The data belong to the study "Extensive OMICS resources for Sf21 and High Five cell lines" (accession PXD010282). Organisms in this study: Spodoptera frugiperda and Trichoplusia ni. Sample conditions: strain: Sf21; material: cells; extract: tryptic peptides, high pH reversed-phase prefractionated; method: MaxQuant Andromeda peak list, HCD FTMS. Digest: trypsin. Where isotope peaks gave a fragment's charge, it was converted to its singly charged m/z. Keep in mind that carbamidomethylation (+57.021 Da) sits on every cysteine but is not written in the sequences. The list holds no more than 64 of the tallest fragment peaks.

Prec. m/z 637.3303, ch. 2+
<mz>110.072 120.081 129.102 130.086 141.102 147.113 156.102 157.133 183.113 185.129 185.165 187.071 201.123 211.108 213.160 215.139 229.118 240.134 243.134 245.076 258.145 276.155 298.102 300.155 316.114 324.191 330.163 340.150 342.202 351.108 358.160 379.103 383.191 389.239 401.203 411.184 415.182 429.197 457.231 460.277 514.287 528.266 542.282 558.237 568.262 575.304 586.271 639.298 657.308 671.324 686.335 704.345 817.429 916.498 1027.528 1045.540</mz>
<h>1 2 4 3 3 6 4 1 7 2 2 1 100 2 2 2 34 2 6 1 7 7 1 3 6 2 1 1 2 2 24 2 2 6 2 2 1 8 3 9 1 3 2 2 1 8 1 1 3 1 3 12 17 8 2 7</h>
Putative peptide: DIEVIEDALEK - 99%
Calculated mass: 1272.6449 Da
Precursor error: +0.9 ppm
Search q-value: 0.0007
Protein match: Mitochondrial proton/calcium exchanger protein (LOC118276261, A0A2H1VBJ8)
Protein's organism: Spodoptera frugiperda
Measured neutral mass: 1272.646 Da
Stretches of unproven order: D1-I2
Identified fragments:
201.123  a2
229.118  b2
358.160  b3
817.429  y7
704.345  y6
460.277  y4
575.304  y5
429.197  internal-IEDA
916.498  y8
276.155  y2
1045.540  y9
258.145  y2-H2O
389.239  y3
316.114  internal-EDA
147.113  y1
243.134  internal-IE
129.102  y1-H2O
457.231  b4
300.155  internal-DAL
686.335  y6-H2O
130.086  y1-NH3
215.139  internal-IE-CO
324.191  internal-IEV-H2O
185.165  internal-VI-CO
211.108  b2-H2O
1027.528  y9-H2O
342.202  internal-IEV
185.129  internal-AL
213.160  internal-VI
245.076  internal-ED
157.133  internal-AL-CO
340.150  b3-H2O
330.163  a3
298.102  internal-EDA-H2O
187.071  internal-DA